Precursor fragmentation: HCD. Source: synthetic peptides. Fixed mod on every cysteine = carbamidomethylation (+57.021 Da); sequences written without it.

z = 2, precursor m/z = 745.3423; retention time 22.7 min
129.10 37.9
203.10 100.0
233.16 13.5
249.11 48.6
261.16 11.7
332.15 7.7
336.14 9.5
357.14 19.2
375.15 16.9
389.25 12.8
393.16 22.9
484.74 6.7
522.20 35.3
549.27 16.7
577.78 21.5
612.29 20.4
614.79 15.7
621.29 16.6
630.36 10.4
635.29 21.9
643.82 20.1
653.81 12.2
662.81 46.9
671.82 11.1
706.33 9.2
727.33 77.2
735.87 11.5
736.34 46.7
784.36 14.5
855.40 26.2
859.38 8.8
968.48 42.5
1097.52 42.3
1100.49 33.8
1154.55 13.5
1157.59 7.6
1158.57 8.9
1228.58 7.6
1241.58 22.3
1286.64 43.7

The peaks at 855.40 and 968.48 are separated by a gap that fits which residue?
With a residue mass of 113.08, leucine or isoleucine (L/I) matches the gap of 113.08.

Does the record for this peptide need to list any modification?
No modification to report.

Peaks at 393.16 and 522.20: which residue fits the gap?
Peak-to-peak difference 129.04; matches glutamate (E), residue mass 129.04.

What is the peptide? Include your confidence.
DPTRQDAALEGSTE, 99%

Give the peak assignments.
y2 249.11
y3 336.14
y4 393.16
y5 522.20
y6 635.29
y7 706.33
b7 784.36
b8 855.40
b9 968.48
b9++ 484.74
b10 1097.52
b10++ 549.27
b11 1154.55
b11++ 577.78
b12 1241.58
b12++ 621.29
b13++ 671.82
y4-H2O 375.15
b12-H2O++ 612.29
b13-H2O++ 662.81
parent-H2O++ 736.34

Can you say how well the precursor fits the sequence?
Theory gives m/z 745.3419; the error is then +0.5 ppm.

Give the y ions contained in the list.
y2, y3, y4, y5, y6 and y7.

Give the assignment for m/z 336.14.
That peak, m/z 336.14, is y3: the last 3 residues (STE), charge 1+.